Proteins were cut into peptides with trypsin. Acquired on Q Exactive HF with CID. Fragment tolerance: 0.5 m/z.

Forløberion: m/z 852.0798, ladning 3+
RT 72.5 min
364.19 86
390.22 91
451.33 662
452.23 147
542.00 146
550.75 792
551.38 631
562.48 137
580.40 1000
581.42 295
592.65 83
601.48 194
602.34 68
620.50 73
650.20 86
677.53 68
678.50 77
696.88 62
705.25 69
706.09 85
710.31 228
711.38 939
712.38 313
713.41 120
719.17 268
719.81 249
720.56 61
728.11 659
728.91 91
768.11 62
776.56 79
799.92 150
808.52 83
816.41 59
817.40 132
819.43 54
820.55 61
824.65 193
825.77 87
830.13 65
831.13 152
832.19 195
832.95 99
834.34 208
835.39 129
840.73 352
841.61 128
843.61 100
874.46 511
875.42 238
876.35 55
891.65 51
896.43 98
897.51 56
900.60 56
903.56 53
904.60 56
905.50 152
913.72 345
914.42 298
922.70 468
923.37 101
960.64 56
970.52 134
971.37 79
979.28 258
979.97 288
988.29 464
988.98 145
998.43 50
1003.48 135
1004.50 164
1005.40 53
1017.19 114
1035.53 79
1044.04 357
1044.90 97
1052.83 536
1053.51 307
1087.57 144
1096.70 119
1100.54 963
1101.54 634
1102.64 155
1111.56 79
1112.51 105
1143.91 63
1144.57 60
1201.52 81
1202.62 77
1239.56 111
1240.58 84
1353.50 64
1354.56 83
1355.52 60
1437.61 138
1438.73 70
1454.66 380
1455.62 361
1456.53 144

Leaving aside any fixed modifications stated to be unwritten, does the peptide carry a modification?
Yes, the peptide has oxidation on M8 and a TMTpro tag on K19.

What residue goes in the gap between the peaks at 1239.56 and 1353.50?
The gap amounts to 113.94; the matching residue is asparagine (N) at residue mass 114.04.

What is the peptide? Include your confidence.
LHISPSNM[Oxidation]TNQNTPEYMEK[TMTpro] (fairly high)

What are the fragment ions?
  451.33 y(1)
  580.40 y(2)
  711.38 y(3)
  874.46 y(4)
  1003.48 y(5)
  1100.54 y(6)
  550.75 y(6)^2
  1201.52 y(7)
  601.48 y(7)^2
  830.13 y(11)^2
  903.56 y(12)^2
  960.64 y(13)^2
  364.19 b(3)
  896.43 b(8)
  1111.56 b(10)
  1239.56 b(11)
  620.50 b(11)^2
  1353.50 b(12)
  677.53 b(12)^2
  1454.66 b(13)
  728.11 b(13)^2
  776.56 b(14)^2
  840.73 b(15)^2
  922.70 b(16)^2
  988.29 b(17)^2
  1052.83 y(15)^2 or b(18)^2
  452.23 y(1) M+1
  581.42 y(2) M+1
  712.38 y(3) M+1
  875.42 y(4) M+1
  897.51 b(8) M+1
  1101.54 y(6) M+1
  1202.62 y(7) M+1
  1240.58 b(11) M+1
  1455.62 b(13) M+1

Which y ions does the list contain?
y1, y2, y3, y4, y5, y6, y7, y11, y12 and y13.

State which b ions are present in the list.
b3, b8, b10, b11, b12, b13, b14, b15, b16 and b17.

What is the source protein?
Histone deacetylase 2 (HDAC2, Q92769), residues 344 to 362.